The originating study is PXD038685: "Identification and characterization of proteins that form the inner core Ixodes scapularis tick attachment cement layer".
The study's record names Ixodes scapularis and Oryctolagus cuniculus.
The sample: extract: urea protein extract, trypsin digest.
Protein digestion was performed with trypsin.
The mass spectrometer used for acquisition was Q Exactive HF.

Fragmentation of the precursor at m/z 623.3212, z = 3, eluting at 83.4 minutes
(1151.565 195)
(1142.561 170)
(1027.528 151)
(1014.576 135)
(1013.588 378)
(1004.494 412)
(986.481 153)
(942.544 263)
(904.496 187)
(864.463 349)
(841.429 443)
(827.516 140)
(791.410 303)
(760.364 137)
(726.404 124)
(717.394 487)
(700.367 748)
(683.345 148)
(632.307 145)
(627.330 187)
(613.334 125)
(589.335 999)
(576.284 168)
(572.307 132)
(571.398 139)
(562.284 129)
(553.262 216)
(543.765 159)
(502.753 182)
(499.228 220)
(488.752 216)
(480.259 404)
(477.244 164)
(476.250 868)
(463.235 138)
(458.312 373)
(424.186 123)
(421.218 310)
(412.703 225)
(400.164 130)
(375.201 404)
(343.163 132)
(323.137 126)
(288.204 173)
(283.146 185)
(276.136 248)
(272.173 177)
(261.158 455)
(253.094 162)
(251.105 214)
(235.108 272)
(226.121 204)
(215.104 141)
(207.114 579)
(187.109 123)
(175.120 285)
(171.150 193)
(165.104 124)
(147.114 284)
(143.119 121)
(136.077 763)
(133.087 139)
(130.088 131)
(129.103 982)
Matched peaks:
m/z 147.11: y1 +K
m/z 261.16: y2 +N
m/z 375.20: y3 +N
m/z 476.25: y4 +T
m/z 589.34: y5 +L
m/z 717.39: y6 +Q
m/z 864.46: y7 +F
m/z 1027.53: y8 +Y
m/z 1142.56: y9 +D
m/z 480.26: b4
m/z 627.33: b5 +F
m/z 726.40: b6 +V
m/z 841.43: b7 +D
m/z 421.22: b7^2
m/z 1004.49: b8 +Y
m/z 502.75: b8^2
m/z 1151.57: b9 +F
m/z 576.28: b9^2
m/z 129.10: y1-H2O
m/z 130.09: y1-NH3
m/z 572.31: y5-NH3
m/z 700.37: y6-NH3
m/z 463.24: b4-NH3
m/z 412.70: b7-NH3^2
m/z 986.48: b8-H2O
m/z 187.11: int(VN(+0.98)-CO)
m/z 215.10: int(VN(+0.98))
m/z 253.09: int(N(+0.98)H)
m/z 276.14: int(FQ)
m/z 400.16: int(N(+0.98)HF)
m/z 136.08: Y immonium
Plausible peptides:
#1 KVN(+0.98)HFVDYFQLTNNK, 90%
Mods: deamidation on N3 | Calculated mass: 1866.9264 Da | Mass error: +8.2 ppm | Bonds covered: 11 of 14 | Source protein: Hemelipoglycoprotein, putative (IscW_ISCW021709, B7Q406) | Protein positions: 302-316 | Species: Ixodes scapularis | Stretches of unproven order: K1-H4